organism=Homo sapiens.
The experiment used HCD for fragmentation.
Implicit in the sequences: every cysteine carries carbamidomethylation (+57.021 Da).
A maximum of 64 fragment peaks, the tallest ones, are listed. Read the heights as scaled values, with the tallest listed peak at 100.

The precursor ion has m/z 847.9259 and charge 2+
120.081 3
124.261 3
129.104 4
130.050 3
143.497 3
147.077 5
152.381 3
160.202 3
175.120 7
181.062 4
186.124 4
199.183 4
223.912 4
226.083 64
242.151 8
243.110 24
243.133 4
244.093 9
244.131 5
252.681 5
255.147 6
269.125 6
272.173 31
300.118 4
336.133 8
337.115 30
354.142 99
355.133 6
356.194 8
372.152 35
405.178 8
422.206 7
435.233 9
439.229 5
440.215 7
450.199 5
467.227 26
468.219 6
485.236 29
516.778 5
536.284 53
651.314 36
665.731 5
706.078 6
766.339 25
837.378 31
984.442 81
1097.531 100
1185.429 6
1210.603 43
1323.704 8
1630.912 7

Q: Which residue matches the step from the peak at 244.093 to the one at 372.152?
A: The distance between the peaks is 128.059, which fits the residue mass of glutamine (Q), 128.059.

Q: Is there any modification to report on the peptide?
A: Nope.

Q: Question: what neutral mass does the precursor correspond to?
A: From (m/z − 1.00728) × 2 we get 1693.837 Da.

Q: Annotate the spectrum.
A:
* 1097.531 = y9
* 354.142 = b3-18
* 984.442 = y8
* 226.083 = b2-18
* 536.284 = y4
* 1210.603 = y10
* 651.314 = y5
* 372.152 = b3
* 837.378 = y7
* 272.173 = y2
* 485.236 = b4
* 467.227 = b4-18
* 766.339 = y6
* 243.110 = internal NQ
* 435.233 = y3
* 244.093 = b2
* 356.194 = internal NQL
* 242.151 = internal QL
* 1323.704 = y11
* 175.120 = y1
* 255.147 = y2-17
* 120.081 = imm. F

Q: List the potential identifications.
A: ENQLIIFADDTYPR
Posterior probability: 99%